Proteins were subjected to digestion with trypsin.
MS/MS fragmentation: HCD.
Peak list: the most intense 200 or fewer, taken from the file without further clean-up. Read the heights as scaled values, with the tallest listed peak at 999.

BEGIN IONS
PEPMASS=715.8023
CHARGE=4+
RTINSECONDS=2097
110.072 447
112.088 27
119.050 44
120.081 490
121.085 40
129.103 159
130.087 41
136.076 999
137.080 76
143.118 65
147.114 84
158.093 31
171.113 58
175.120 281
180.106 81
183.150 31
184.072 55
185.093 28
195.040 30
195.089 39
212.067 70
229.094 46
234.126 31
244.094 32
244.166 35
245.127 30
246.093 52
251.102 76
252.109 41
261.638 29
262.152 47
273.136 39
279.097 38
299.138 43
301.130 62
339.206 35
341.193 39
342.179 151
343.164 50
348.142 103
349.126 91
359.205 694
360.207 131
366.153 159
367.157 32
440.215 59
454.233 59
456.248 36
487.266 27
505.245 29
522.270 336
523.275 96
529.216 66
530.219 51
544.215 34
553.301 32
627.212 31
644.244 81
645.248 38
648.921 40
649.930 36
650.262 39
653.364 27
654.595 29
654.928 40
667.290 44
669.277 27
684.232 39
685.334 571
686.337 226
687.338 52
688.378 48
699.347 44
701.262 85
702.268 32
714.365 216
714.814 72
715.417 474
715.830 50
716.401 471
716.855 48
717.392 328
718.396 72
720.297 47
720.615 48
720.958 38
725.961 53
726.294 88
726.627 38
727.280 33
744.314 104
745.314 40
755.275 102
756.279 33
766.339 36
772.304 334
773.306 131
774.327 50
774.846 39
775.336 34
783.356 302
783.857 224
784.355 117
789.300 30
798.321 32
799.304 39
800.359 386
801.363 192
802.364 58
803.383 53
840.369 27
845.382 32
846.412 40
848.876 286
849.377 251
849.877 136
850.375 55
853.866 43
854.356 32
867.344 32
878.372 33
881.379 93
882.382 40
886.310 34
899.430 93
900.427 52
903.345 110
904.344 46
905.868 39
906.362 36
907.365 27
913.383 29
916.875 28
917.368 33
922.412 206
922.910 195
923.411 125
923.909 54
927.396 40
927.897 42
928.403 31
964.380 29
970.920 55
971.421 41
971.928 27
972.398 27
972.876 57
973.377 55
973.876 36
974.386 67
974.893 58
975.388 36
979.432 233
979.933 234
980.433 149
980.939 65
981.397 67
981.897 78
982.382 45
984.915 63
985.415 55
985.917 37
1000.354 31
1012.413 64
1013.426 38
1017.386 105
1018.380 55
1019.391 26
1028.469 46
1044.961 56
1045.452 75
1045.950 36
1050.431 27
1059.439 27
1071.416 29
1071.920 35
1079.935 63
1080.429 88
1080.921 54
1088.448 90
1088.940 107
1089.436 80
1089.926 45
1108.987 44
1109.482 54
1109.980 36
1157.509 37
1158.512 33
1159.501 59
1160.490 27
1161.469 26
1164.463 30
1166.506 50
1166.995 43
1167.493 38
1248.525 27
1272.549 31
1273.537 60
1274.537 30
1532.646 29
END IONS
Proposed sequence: NNHYDGAMNFMHRDEEVDYYPSR
Confidence: 99%
Molecular formula: C122H170N36O41S2
Bonds covered: 20 of 22
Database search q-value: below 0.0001
Order not shown by the fragments: H12-R13
Assigned peaks:
| m/z | ion |
|---|---|
| 110.072 | immonium H |
| 112.088 | immonium R-NH3 |
| 120.081 | immonium F |
| 121.085 | immonium F isotope |
| 136.076 | immonium Y |
| 137.080 | immonium Y isotope |
| 158.093 | y1-NH3 |
| 175.120 | y1 |
| 180.106 | y3++ |
| 185.093 | internal-PS |
| 212.067 | b2-NH3 |
| 229.094 | b2 |
| 244.094 | internal-DGA |
| 245.127 | y2-NH3 |
| 246.093 | internal-MN |
| 251.102 | internal-YD-CO |
| 252.109 | internal-NH |
| 261.638 | y4++ |
| 262.152 | y2 |
| 273.136 | internal-HY-CO |
| 279.097 | internal-YD |
| 301.130 | internal-HY |
| 341.193 | y3-H2O |
| 342.179 | y3-NH3 |
| 348.142 | b3-H2O |
| 349.126 | b3-NH3 |
| 359.205 | y3 |
| 360.207 | y3 isotope |
| 366.153 | b3 |
| 367.157 | b3 isotope |
| 505.245 | y4-NH3 |
| 522.270 | y4 |
| 523.275 | y4 isotope |
| 529.216 | b4 |
| 530.219 | internal-NFMH |
| 627.212 | b5-NH3 |
| 644.244 | b5 |
| 645.248 | b5 isotope |
| 654.595 | b16+++ |
| 654.928 | b16+++ isotope |
| 685.334 | y5 |
| 686.337 | y5 isotope |
| 687.338 | y5 2nd isotope |
| 701.262 | b6 |
| 702.268 | b6 isotope |
| 725.961 | b18+++ |
| 726.294 | b18+++ isotope |
| 726.627 | b18+++ 2nd isotope |
| 744.314 | a7 |
| 745.314 | a7 isotope |
| 755.275 | b7-NH3 |
| 756.279 | b7-NH3 isotope |
| 772.304 | b7 |
| 773.306 | b7 isotope |
| 774.846 | y12-NH3++ |
| 783.356 | y12++ |
| 783.857 | y12++ isotope |
| 784.355 | y12++ 2nd isotope |
| 800.359 | y6 |
| 801.363 | y6 isotope |
| 802.364 | y6 2nd isotope |
| 840.369 | y13-NH3++ |
| 848.876 | y13++ |
| 849.377 | y13++ isotope |
| 849.877 | y13++ 2nd isotope |
| 850.375 | y13++ 3rd isotope |
| 886.310 | b8-NH3 |
| 899.430 | y7 |
| 900.427 | y7 isotope |
| 903.345 | b8 |
| 904.344 | b8 isotope |
| 916.875 | b15++ |
| 922.412 | y14++ |
| 922.910 | y14++ isotope |
| 923.411 | y14++ 2nd isotope |
| 923.909 | y14++ 3rd isotope |
| 970.920 | y15-NH3++ |
| 971.421 | y15-NH3++ isotope |
| 971.928 | y15-NH3++ 2nd isotope |
| 972.876 | b16-NH3++ |
| 973.377 | b16-NH3++ isotope |
| 973.876 | b16-NH3++ 2nd isotope |
| 974.386 | b16-NH3++ 3rd isotope |
| 979.432 | y15++ |
| 979.933 | y15++ isotope |
| 980.433 | y15++ 2nd isotope |
| 980.939 | y15++ 3rd isotope |
| 981.397 | b16++ |
| 981.897 | b16++ isotope |
| 1000.354 | b9-NH3 |
| 1017.386 | b9 |
| 1018.380 | b9 isotope |
| 1019.391 | b9 2nd isotope |
| 1028.469 | y8 |
| 1044.961 | y16++ |
| 1079.935 | b18-NH3++ |
| 1080.429 | b18-NH3++ isotope |
| 1088.448 | b18++ |
| 1108.987 | y18++ |
| 1109.482 | y18++ isotope |
| 1109.980 | y18++ 2nd isotope |
| 1157.509 | y9 |
| 1158.512 | y9 isotope |
| 1164.463 | b10 |
| 1166.506 | y19++ |
| 1272.549 | y10 |